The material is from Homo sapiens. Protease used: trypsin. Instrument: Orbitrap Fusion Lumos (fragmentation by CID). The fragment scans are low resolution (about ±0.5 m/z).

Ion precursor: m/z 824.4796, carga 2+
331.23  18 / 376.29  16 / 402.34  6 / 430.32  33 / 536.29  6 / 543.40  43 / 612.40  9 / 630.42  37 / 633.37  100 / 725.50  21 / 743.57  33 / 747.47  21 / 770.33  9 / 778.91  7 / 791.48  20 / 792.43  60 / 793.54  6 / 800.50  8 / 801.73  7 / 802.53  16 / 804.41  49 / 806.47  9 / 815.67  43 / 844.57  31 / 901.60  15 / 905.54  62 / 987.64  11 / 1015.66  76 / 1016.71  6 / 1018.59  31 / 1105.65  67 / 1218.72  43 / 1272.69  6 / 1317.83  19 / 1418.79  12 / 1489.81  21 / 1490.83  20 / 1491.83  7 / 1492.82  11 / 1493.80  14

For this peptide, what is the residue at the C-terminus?
It is lysine (K).

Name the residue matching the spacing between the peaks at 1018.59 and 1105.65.
Between the peaks lies a gap of 87.06, matching serine (S), for which the residue mass is 87.03.

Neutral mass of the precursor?
1646.945 Da, the result of (m/z minus 1.00728) times 2.

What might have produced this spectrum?
(tmt)-TVLSLTGNPC(cam)K(tmt)
Certainty: 0.99

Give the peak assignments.
- y1, 376.29
- y2, 536.29
- y3, 633.37
- y4, 747.47
- y5, 804.41
- y6, 905.54
- y7, 1018.59
- y8, 1105.65
- y9, 1218.72
- y10, 1317.83
- b1, 331.23
- b2, 430.32
- b3, 543.40
- b4, 630.42
- b5, 743.57
- b6, 844.57
- b7, 901.60
- b8, 1015.66
- b10, 1272.69
- b4-H2O, 612.40
- b5-H2O, 725.50
- a2, 402.34
- a8, 987.64
- parent-H2O(2+), 815.67
- b8 13C, 1016.71

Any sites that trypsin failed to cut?
No missed cleavages.

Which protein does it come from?
E3 ubiquitin-protein ligase UBR4 (UBR4, Q5T4S7), residues 1953 to 1963.

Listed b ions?
b1, b2, b3, b4, b5, b6, b7, b8 and b10.

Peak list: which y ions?
y1, y2, y3, y4, y5, y6, y7, y8, y9 and y10.